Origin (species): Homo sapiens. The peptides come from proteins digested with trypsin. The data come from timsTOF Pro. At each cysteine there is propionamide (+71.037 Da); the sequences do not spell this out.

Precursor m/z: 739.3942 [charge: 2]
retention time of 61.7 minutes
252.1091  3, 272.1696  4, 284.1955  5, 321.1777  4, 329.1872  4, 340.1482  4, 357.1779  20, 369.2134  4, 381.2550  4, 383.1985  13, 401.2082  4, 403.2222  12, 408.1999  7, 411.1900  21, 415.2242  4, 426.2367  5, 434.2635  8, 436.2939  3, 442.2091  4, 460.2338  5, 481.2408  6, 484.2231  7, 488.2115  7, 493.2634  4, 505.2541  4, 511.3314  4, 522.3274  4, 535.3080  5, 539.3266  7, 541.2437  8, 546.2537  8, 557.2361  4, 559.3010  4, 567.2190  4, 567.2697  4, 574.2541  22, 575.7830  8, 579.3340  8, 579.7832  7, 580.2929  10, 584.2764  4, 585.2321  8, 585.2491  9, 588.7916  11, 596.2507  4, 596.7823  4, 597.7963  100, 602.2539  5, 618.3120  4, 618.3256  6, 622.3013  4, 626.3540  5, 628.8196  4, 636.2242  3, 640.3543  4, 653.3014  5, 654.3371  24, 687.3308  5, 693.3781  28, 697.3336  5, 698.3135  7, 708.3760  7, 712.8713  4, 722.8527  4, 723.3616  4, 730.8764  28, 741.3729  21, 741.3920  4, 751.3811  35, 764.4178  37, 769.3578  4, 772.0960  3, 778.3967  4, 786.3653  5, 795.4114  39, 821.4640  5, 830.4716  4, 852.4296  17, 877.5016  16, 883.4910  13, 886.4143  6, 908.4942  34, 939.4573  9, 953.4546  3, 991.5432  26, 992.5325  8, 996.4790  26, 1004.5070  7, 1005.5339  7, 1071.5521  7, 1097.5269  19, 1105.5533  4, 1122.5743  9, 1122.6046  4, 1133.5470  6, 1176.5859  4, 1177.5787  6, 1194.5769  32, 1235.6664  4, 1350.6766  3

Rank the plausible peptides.
LGLPTGSTPLGCYK, confident, 99%

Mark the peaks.
284.20 b3, 369.21 int(GLPT), 381.26 b4, 442.21 int(PLGC), 484.22 y3, 539.33 b6, 541.24 y4, 588.79 y11-18(2+), 597.80 y11(2+), 626.35 b7, 654.34 y5, 730.88 prec-17(2+), 751.38 y6, 852.43 y7, 939.46 y8, 996.48 y9, 1097.53 y10, 1176.59 y11-18, 1177.58 y11-17, 1194.58 y11

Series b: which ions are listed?
b3, b4, b6 and b7.